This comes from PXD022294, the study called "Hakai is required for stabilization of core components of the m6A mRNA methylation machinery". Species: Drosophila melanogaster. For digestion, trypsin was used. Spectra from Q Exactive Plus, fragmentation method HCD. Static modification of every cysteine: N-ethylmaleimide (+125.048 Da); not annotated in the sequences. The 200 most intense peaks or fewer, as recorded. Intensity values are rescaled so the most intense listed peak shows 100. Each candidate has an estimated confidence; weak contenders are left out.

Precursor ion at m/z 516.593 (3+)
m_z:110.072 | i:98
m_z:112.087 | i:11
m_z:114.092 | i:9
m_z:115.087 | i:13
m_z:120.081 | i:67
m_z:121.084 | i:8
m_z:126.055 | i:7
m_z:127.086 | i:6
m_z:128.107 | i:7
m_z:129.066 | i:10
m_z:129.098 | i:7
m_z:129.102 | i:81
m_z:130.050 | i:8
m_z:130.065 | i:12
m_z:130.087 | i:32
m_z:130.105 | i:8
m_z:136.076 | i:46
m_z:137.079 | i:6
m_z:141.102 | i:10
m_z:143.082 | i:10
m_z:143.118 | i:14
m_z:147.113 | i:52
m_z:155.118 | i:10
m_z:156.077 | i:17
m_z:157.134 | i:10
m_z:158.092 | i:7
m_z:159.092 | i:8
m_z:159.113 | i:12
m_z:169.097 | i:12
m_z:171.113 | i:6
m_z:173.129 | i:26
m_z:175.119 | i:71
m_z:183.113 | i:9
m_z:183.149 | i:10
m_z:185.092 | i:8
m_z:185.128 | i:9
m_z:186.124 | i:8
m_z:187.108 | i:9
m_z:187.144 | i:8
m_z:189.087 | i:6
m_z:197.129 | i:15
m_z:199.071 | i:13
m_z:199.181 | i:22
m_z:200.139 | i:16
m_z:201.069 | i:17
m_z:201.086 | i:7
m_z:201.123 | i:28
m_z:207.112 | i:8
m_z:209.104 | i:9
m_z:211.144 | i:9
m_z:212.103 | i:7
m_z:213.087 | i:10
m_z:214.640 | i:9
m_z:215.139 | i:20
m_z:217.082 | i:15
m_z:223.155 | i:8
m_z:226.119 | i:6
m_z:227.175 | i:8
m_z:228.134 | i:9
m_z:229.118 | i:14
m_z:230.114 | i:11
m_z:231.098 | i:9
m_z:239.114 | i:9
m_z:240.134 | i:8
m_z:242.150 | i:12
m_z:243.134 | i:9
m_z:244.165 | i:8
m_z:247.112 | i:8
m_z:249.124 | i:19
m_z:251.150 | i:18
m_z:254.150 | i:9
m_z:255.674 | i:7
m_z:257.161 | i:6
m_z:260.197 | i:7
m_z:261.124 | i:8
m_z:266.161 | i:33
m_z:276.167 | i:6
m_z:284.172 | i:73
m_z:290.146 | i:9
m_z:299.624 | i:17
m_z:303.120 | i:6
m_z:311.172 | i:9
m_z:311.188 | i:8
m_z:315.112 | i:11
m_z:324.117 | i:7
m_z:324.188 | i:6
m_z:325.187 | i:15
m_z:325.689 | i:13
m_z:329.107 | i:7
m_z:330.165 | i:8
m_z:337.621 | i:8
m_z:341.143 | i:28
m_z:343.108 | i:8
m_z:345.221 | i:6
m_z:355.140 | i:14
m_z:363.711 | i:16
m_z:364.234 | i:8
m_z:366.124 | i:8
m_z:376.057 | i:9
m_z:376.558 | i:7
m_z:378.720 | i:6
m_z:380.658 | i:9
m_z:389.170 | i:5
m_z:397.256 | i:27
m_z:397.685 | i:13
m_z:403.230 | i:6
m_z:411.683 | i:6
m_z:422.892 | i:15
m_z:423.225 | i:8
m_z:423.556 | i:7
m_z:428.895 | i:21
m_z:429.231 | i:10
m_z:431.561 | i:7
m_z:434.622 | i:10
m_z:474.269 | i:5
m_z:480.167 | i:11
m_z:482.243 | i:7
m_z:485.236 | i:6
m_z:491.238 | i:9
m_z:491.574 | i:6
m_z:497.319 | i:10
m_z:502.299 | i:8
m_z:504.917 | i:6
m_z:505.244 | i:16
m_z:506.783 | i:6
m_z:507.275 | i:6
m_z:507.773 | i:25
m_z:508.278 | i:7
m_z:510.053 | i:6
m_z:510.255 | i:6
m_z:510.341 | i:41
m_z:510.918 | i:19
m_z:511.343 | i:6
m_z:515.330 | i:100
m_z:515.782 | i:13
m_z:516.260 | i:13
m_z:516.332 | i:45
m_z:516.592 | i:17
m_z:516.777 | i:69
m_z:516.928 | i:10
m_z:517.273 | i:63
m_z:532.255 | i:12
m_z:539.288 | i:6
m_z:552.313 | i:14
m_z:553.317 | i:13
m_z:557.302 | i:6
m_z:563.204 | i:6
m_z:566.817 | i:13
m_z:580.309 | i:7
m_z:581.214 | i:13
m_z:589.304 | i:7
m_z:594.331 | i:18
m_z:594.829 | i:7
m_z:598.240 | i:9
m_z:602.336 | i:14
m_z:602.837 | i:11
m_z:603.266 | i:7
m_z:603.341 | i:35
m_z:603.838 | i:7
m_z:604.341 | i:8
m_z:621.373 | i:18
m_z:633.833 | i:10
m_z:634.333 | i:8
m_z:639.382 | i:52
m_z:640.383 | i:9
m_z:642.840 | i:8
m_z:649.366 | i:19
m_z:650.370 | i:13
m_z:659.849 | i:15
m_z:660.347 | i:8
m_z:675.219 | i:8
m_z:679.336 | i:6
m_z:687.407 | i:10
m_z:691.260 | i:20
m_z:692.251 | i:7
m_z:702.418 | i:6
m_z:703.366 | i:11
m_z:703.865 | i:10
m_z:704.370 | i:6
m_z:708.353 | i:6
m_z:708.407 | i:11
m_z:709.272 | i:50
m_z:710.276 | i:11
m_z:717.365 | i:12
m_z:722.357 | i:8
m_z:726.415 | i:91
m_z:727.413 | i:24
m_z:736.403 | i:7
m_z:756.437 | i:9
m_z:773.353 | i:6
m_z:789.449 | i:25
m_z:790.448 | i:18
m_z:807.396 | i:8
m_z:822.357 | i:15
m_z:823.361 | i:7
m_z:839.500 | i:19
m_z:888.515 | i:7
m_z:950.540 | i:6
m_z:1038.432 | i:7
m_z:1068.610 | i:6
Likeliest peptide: NCHTQLSELLHK
Confidence: confident, 99%
Calculated monoisotopic mass: 1546.7562 Da | Matched intensity: 35% | Bonds covered: 11 of 11 | Source protein: Protein lava lamp (lva, Q8MSS1) | Residues: 791-802 | Order taken from the database: none
Marked peaks:
110.072,Imm-H
129.102,y1-H2O
130.087,y1-NH3
147.113,y1
255.674,y4^2+
266.161,y2-H2O
284.172,y2
311.188,y5-H2O^2+
315.112,a2
330.165,int. LSE
343.108,b2
355.140,b5^2+
363.711,y6^2+
364.234,int. LLH
397.256,y3
411.683,b6^2+
480.167,b3
510.341,y4
510.918,precursor-NH3^3+
511.343,y4 M+1
516.592,precursor^3+
516.928,precursor^3+ M+1
563.204,b4-H2O
581.214,b4
594.331,y10-H2O^2+
594.829,y10-H2O^2+ M+1
603.341,y10^2+
603.838,y10^2+ M+1
604.341,y10^2+ M+2
621.373,y5-H2O
639.382,y5
640.383,y5 M+1
691.260,b5-H2O
692.251,b5-NH3
708.353,y11-H2O^2+
708.407,y6-H2O
709.272,b5
710.276,b5 M+1
717.365,y11^2+
726.415,y6
727.413,y6 M+1
822.357,b6
823.361,b6 M+1
839.500,y7
950.540,y8-NH3
1038.432,b8
1068.610,y9